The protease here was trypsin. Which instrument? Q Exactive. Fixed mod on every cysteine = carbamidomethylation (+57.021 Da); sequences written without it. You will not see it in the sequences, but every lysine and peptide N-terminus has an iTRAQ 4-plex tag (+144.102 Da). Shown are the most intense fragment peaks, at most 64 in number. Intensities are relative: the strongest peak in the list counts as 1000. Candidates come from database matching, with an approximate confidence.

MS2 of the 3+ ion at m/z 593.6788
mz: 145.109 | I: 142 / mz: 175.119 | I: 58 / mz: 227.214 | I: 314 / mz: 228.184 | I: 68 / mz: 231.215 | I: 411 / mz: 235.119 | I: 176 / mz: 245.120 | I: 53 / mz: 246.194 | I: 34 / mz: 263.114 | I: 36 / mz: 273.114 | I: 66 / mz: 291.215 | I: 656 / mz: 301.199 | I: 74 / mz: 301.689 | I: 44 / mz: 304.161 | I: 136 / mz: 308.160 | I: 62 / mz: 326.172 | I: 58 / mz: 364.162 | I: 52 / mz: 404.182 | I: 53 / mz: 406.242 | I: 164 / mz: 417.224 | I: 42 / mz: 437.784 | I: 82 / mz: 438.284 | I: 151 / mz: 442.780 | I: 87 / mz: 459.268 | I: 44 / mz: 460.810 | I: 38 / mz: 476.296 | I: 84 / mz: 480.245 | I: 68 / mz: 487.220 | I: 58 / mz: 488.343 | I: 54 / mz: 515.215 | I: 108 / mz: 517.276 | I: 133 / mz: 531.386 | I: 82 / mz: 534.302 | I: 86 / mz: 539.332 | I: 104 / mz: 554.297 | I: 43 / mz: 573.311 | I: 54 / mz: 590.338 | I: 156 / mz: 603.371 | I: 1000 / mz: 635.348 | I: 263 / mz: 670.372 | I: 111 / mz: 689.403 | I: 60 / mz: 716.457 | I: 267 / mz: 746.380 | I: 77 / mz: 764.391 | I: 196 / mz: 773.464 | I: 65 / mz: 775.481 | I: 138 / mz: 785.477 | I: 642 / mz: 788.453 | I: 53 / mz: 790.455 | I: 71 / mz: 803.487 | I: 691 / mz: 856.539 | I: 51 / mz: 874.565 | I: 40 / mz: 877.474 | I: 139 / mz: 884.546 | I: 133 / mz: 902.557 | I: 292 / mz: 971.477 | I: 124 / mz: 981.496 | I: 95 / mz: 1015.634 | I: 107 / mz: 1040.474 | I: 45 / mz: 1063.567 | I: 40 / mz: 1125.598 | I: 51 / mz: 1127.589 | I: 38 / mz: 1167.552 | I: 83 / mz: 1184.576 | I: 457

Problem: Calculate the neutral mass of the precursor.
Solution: 1778.015 Da, where the mass equals 3 times (m/z − 1.00728).

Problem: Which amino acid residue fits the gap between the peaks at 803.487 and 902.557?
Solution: Delta = 99.070; match: valine (V) (residue mass 99.068).

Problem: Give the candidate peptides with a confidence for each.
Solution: AKDISVLETQDK 0.99

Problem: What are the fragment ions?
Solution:
b3: 603.371
b5: 803.487
y1: 291.215
b5-H2O: 785.477
b6: 902.557
b4: 716.457
y4: 635.348
y5: 764.391
y2: 406.242
intact tag: 145.109
y6: 877.474
y3-NH3: 517.276
b6-H2O: 884.546
b7: 1015.634
b6-H2O++: 442.780
y3: 534.302
y5-H2O: 746.380
b2: 488.343
a6: 874.565
y8: 1063.567